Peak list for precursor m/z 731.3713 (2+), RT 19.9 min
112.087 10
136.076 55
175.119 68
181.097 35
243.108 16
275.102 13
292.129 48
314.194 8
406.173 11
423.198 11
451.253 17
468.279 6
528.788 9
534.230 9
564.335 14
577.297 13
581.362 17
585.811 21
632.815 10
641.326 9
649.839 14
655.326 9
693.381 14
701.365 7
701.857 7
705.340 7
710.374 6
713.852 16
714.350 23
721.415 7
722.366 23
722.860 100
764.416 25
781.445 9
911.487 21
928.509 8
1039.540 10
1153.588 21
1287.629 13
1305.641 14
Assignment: YQNQFAEIHRR
Conf.: 99%
Runners-up: none
PTMs: none; Formula: C64H96N22O18; Theoretical neutral mass: 1460.7273 Da; Precursor mass error: +0.5 ppm; Share of listed intensity explained: 80%; Bonds covered: 8 of 10; Order taken from the database: A6-E7, H9-R10
Annotation:
immonium R-NH3	112.09
immonium Y	136.08
y1	175.12
internal-QN	243.11
b2-NH3	275.10
b2	292.13
y2-NH3	314.19
b3	406.17
y3-NH3	451.25
y3	468.28
y8++	528.79
b4	534.23
y4-NH3	564.34
y9-NH3++	577.30
y4	581.36
y9++	585.81
y10-NH3++	641.33
y10++	649.84
y5-NH3	693.38
precursor-H2O++	722.37
precursor-NH3++	722.86
y6-NH3	764.42
y6	781.45
y7-NH3	911.49
y7	928.51
y8-NH3	1039.54
y9-NH3	1153.59
b10	1287.63

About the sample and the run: Sample conditions: run type: standard. For these spectra the fragmentation method was HCD. The sample consists of synthetic peptides.